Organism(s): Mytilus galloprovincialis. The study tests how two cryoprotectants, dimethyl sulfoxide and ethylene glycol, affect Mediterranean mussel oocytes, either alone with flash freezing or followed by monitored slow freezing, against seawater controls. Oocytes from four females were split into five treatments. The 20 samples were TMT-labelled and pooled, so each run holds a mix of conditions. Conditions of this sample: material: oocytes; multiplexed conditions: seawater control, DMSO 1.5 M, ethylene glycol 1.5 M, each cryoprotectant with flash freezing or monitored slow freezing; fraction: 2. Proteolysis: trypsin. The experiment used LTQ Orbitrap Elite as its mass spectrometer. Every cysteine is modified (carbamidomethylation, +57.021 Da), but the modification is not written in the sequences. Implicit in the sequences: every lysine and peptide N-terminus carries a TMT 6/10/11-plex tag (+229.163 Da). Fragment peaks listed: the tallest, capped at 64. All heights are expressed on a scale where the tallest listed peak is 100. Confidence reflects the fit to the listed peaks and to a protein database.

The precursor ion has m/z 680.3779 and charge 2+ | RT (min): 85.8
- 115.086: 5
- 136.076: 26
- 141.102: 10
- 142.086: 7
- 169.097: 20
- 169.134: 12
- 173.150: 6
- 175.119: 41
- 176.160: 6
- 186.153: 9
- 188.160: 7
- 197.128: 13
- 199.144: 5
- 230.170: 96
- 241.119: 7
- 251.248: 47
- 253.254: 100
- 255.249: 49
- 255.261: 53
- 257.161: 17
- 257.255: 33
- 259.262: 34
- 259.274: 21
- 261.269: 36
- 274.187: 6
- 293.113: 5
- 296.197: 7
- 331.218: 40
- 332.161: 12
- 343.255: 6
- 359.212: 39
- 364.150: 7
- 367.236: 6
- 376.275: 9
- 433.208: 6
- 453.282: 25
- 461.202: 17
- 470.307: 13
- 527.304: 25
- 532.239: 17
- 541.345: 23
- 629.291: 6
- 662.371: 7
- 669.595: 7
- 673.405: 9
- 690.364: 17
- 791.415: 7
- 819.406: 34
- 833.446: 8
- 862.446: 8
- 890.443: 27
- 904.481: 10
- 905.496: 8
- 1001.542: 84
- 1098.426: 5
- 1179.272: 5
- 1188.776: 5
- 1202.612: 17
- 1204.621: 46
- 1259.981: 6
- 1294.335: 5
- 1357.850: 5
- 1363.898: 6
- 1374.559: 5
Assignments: 136.08 imm. Y | 175.12 y1+ | 230.17 intact tag | 257.16 y2-NH3+ | 274.19 y2+ | 296.20 internal PVV | 331.22 a1+ | 332.16 internal PAY | 359.21 b1+ | 364.15 internal AYE | 367.24 internal APVV | 453.28 y4-NH3+ | 461.20 internal PAYE | 470.31 y4+ | 527.30 b3+ | 532.24 internal PAYEA | 541.35 y5+ | 629.29 internal PAYEAP | 662.37 a4+ | 690.36 b4+ | 791.42 a5+ | 819.41 b5+ | 833.45 y7+ | 862.45 a6+ | 890.44 b6+ | 904.48 y8+ | 1001.54 y9+
First choice: EPAYEAPVVR (confidence 0.99)
Calculated mass: 1358.7397 Da
Protein's organism: Mytilus galloprovincialis
Precursor neutral mass: 1358.741 Da